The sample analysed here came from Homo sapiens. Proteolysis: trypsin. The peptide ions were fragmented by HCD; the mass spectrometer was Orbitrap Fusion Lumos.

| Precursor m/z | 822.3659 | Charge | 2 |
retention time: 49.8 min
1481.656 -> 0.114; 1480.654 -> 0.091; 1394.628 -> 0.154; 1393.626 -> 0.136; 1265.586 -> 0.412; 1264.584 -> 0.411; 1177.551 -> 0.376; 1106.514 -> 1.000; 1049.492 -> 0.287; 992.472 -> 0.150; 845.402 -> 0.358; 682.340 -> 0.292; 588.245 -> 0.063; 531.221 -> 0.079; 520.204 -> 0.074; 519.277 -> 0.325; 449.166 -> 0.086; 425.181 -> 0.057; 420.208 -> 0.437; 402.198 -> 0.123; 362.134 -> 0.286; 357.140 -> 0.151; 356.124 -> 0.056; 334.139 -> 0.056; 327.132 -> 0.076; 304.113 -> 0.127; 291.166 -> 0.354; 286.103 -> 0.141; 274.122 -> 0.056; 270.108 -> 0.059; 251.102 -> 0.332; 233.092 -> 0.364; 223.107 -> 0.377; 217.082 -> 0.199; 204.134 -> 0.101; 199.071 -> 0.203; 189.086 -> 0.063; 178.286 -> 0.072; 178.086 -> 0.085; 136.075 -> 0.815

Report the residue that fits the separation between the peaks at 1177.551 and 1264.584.
The gap is 87.033, which matches serine (S), residue mass 87.032.

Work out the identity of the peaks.
y10 at 1106.514, immonium Y at 136.075, y4 at 420.208, y12 13C at 1265.586, y12 at 1264.584, a2 at 223.107, y11 at 1177.551, b2-H2O at 233.092, y7 at 845.402, y3 at 291.166, b2 at 251.102, y5 at 519.277, y6 at 682.340, y9 at 1049.492, b3-H2O at 362.134, SE-H2O internal at 199.071, SE internal at 217.082, y13 13C at 1394.628, y8 at 992.472, SES-H2O internal at 286.103, y13 at 1393.626, SES internal at 304.113, y4-H2O at 402.198, y14 13C at 1481.656, y2 at 204.134, y14 at 1480.654, b4-H2O at 449.166, GFYY internal at 531.221, YY internal at 327.132, b5-H2O at 520.204, SE-CO internal at 189.086, GGFY internal at 425.181

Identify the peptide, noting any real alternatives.
YSESAGGFYYVESGK, confident

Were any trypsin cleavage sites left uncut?
It has none.

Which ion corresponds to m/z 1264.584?
At m/z 1264.584 the ion is y12, which denotes the last 12 residues (SAGGFYYVESGK), charge 1+.

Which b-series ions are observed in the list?
b2.